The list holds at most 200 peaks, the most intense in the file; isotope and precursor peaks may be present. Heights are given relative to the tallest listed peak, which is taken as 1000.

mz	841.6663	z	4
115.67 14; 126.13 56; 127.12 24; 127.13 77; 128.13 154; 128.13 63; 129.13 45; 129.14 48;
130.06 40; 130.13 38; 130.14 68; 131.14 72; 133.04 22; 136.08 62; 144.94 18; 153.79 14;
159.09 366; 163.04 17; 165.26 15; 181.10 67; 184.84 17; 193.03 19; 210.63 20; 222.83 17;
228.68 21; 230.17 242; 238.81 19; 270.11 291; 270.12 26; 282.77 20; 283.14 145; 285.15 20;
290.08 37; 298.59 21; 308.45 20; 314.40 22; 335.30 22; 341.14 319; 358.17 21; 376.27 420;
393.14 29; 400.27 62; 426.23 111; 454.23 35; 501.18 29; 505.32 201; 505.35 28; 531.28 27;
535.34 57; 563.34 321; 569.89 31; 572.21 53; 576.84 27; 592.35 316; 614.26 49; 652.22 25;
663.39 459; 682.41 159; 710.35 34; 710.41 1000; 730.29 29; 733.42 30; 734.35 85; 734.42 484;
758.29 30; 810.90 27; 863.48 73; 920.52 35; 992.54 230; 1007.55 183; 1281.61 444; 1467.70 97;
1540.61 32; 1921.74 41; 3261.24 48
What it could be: {"[TMT6plex]-LGYFPGQC[Carbamidomethyl]EWIYC[Carbamidomethyl]PGDAISSVAASEK[TMT6plex]": "confident"}
Modifications: a TMT 6/10/11-plex tag on the N-terminus, carbamidomethylation on C8, carbamidomethylation on C13 and a TMT 6/10/11-plex tag on K26
Precursor error: +0.1 ppm
Matched intensity: 85%
Cleavages seen: 14 of 25
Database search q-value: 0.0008
Source protein: Peptidylprolyl isomerase domain and WD repeat-containing protein 1 (PPWD1, Q96BP3)
Location: 173-198
Organism: Homo sapiens
Residues whose order the peaks leave open: L1-G2, P5-Q7, C8-E9, I11-Y12, C13-I18, S20-V21
Matched peaks:
126.13 → reporter ion
127.12 → reporter ion
127.13 → reporter ion
128.13 → reporter ion
128.13 → reporter ion
129.13 → reporter ion
129.14 → reporter ion
130.13 → reporter ion
130.14 → reporter ion
131.14 → reporter ion
133.04 → imm. C(cam)
136.08 → imm. Y
159.09 → imm. W
230.17 → whole tag
270.11 → internal PGD
283.14 → internal PGQ
290.08 → internal C[Carbamidomethyl]E
341.14 → internal PGDA
376.27 → y1
400.27 → b2
454.23 → internal PGDAI
505.32 → y2
535.34 → a3
563.34 → b3
572.21 → internal PGQC[Carbamidomethyl]E
592.35 → y3
663.39 → y4
682.41 → a4
710.41 → b4
734.42 → y5
758.29 → internal PGQC[Carbamidomethyl]EW
810.90 → y14 2+
920.52 → y7
992.54 → b7
1007.55 → y8
1281.61 → b9
1467.70 → b10

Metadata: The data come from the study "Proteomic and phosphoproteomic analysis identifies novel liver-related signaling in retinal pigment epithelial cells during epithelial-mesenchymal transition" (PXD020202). Taxon: Homo sapiens. Proteins were cut into peptides with trypsin. Instrument of acquisition: Q Exactive. Processing: isotope clusters collapsed and converted to charge 1; other peaks left as measured.